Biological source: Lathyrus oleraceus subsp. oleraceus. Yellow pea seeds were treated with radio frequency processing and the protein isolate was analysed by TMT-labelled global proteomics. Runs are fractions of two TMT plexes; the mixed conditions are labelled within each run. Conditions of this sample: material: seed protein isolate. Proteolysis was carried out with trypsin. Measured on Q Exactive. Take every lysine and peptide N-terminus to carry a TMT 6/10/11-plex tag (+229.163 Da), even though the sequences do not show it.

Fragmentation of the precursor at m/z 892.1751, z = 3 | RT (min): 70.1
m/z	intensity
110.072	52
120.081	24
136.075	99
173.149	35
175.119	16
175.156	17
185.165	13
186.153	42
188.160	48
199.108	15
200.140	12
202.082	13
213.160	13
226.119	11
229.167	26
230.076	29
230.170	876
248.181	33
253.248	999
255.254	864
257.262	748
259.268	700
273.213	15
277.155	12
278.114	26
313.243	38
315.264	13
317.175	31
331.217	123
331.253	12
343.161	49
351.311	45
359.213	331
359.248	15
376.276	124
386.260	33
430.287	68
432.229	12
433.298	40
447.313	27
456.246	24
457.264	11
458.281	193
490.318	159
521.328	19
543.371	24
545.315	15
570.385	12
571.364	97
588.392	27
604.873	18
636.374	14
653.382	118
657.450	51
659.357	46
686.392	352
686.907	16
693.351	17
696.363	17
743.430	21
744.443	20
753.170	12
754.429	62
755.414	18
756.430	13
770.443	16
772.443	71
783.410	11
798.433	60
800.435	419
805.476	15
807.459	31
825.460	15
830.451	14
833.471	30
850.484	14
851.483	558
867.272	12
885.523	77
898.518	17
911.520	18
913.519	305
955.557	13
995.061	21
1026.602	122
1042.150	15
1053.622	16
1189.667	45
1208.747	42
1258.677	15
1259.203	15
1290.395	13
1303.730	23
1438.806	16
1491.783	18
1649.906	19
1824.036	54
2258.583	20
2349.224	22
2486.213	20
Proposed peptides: {"EVLDNLIYNYKPTYGGK": 0.99}
Modifications: only the fixed ones
Calculated mass: 2673.4986 Da
Precursor mass error: +1.8 ppm
Cleavages seen: 15 of 16
Source protein: folate gamma-glutamyl hydrolase (KIW84_056597, A0A9D4X0Z7)
Residues: 307-323
Taxon: Pisum sativum
Order not shown by the fragments: N9-Y10
Ions assigned: 230.170 (cleaved tag), 851.483 (y6), 800.435 (b5), 686.392 (b4), 359.213 (b1), 913.519 (b6), 458.281 (b2), 490.318 (y3), 376.276 (y1), 331.217 (a1), 1026.602 (b7), 653.382 (y4), 136.075 (immonium Y), 571.364 (b3), 885.523 (a6), 772.443 (a5), 430.287 (a2), 754.429 (y5), 798.433 (int. YNYK), 1824.036 (b11), 343.161 (int. LDN), 1189.667 (b8), 1208.747 (y7), 433.298 (y2), 833.471 (y6-H2O), 278.114 (int. YGG), 543.371 (a3), 456.246 (int. LDNL), 995.061 (y13++), 743.430 (y9++), 604.873 (y7++), 359.248 (y1-NH3), 783.410 (b5-NH3)